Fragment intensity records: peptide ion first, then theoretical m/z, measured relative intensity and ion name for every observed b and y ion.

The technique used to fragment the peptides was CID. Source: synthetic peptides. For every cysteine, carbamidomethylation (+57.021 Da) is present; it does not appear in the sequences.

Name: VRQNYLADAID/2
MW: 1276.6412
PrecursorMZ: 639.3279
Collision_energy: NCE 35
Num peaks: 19
247.129 60 y_2
256.177 20 b_2
318.166 20 y_3
423.235 10 b_7 2+
433.193 30 y_4
480.749 30 b_8 2+
498.278 20 b_4
504.230 50 y_5
516.267 999 b_9 2+
572.809 839 b_10 2+
589.794 50 y_10 2+
617.314 190 y_6
661.342 50 b_5
774.426 110 b_6
780.377 30 y_7
845.463 120 b_7
960.490 90 b_8
1022.479 10 y_9
1031.527 539 b_9

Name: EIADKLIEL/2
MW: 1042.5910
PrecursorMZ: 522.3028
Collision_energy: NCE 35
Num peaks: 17
243.134 542 b_2
261.145 314 y_2
279.150 29 b_5 2+
365.721 29 y_6 2+
374.229 57 y_3
392.234 57 b_7 2+
401.239 86 y_7 2+
429.198 86 b_4
456.755 999 b_8 2+
457.781 571 y_8 2+
487.313 86 y_4
615.408 57 y_5
670.377 86 b_6
730.435 57 y_6
783.461 257 b_7
801.472 257 y_7
912.504 371 b_8

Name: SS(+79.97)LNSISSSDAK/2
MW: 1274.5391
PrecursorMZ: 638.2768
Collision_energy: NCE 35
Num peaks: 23
218.150 50 y_2
255.038 10 b_2
297.640 10 y_6 2+
333.177 60 y_3
354.182 10 y_7 2+
368.122 190 b_3
420.209 90 y_4
454.720 50 y_9 2+
482.165 110 b_4
507.241 200 y_5
511.262 40 y_10 2+
569.197 130 b_5
594.273 999 y_6
682.281 100 b_6
707.357 240 y_7
769.313 30 b_7
794.389 340 y_8
856.345 10 b_8
908.432 500 y_9
943.377 20 b_9
1021.516 30 y_10
1058.404 40 b_10
1129.441 30 b_11

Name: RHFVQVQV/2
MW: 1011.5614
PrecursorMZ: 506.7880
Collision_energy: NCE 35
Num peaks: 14
246.145 80 y_2
294.167 40 b_2
334.685 60 b_5 2+
345.213 50 y_3
384.219 110 b_6 2+
441.236 40 b_3
448.248 999 b_7 2+
473.272 50 y_4
540.304 100 b_4
572.340 20 y_5
668.363 130 b_5
719.409 20 y_6
767.431 240 b_6
895.490 10 b_7

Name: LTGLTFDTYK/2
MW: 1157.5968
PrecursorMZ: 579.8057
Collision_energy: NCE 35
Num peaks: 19
215.139 260 b_2
272.160 90 b_3
310.176 30 y_2
385.245 150 b_4
387.687 20 y_6 2+
411.224 70 y_3
444.229 20 y_7 2+
472.740 30 y_8 2+
486.292 120 b_5
523.264 160 y_9 2+
526.251 150 y_4
633.361 40 b_6
673.319 300 y_5
748.388 60 b_7
774.367 789 y_6
887.451 70 y_7
944.472 999 y_8
1012.499 10 b_9
1045.520 100 y_9

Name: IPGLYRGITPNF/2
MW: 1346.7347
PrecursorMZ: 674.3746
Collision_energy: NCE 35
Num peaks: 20
268.166 30 b_3
280.129 40 y_2
377.182 370 y_3
381.250 20 b_4
478.230 250 y_4
486.287 20 b_9 2+
544.313 30 b_5
569.306 10 y_10 2+
591.835 180 b_11 2+
617.833 999 y_11 2+
648.335 10 y_6
700.414 50 b_6
757.436 60 b_7
804.436 40 y_7
870.520 380 b_8
967.500 140 y_8
971.567 749 b_9
1080.584 10 y_9
1137.605 130 y_10
1234.658 30 y_11

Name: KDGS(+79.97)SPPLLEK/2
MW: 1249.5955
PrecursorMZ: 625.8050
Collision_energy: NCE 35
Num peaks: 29
244.129 190 b_2
276.155 170 y_2
300.192 50 y_5 2+
301.151 100 b_3
326.621 110 b_6 2+
348.718 30 y_6 2+
375.147 30 b_7 2+
389.239 310 y_3
392.234 30 y_7 2+
431.689 10 b_8 2+
468.149 100 b_4
475.733 30 y_8 2+
488.231 70 b_9 2+
502.324 70 y_4
504.244 200 y_9 2+
552.752 80 b_10 2+
555.181 150 b_5
561.758 170 y_10 2+
599.376 539 y_5
652.234 70 b_6
696.429 999 y_6
749.287 40 b_7
783.461 809 y_7
862.371 320 b_8
950.459 50 y_8
975.455 260 b_9
1007.481 410 y_9
1104.497 460 b_10
1122.508 370 y_10

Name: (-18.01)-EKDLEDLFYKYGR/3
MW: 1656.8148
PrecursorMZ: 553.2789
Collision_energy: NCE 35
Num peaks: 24
232.140 20 y_2
240.134 120 b_2
262.153 20 y_4 2+
343.685 100 y_5 2+
355.161 110 b_3
395.204 240 y_3
417.219 130 y_6 2+
468.245 110 b_4
473.761 759 y_7 2+
523.299 210 y_4
531.274 360 y_8 2+
595.796 450 y_9 2+
597.288 70 b_5
652.338 220 y_10 2+
686.362 240 y_5
709.851 999 y_11 2+
712.315 210 b_6
713.848 70 b_11 2+
825.399 70 b_7
833.430 90 y_6
946.515 20 y_7
972.467 40 b_8
1061.542 10 y_8
1135.531 10 b_9